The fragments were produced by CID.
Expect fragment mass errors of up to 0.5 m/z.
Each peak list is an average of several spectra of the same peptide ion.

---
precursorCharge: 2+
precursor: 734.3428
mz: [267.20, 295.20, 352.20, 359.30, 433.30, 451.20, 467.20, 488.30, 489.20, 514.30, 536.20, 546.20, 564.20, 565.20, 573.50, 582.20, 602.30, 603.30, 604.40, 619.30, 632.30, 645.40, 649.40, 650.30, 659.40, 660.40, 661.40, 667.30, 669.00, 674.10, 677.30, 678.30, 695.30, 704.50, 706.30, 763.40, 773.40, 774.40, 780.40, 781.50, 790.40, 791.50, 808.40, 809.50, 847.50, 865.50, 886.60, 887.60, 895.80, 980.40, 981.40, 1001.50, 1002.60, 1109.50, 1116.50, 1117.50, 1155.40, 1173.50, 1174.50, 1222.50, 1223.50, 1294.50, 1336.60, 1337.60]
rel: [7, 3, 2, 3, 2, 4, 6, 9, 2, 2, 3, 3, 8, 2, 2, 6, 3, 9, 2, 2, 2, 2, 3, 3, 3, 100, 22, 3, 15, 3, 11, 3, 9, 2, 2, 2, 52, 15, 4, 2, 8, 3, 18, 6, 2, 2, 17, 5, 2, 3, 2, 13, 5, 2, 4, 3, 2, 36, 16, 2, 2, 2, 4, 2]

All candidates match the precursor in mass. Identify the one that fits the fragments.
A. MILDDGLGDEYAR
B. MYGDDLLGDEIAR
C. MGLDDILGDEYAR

B: MYGDDLLGDEIAR. Matching b and y ions: 5 for A, 21 for B and 4 for C.

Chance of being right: 0.99
Identified fragments:
y6: 660.40
y7: 773.40
y11: 1173.50
y6 13C: 661.40
b7: 808.40
y8: 886.60
y11 13C: 1174.50
y12^2: 669.00
y7 13C: 774.40
y9: 1001.50
b6-18: 677.30
b6: 695.30
y4: 488.30
y5: 603.30
b7-18: 790.40
b5-18: 564.20
a2: 267.20
b5: 582.20
b7 13C: 809.50
b4: 467.20
y8 13C: 887.60
y9 13C: 1002.60
y10: 1116.50
a7: 780.40
y12: 1336.60
b2: 295.20
b9: 980.40
y10 13C: 1117.50
y3: 359.30
b7-18 13C: 791.50
a6: 667.30
b3: 352.20
y4 13C: 489.20
y5 13C: 604.40
b11: 1222.50
b10: 1109.50
b9 13C: 981.40
b11 13C: 1223.50
y12 13C: 1337.60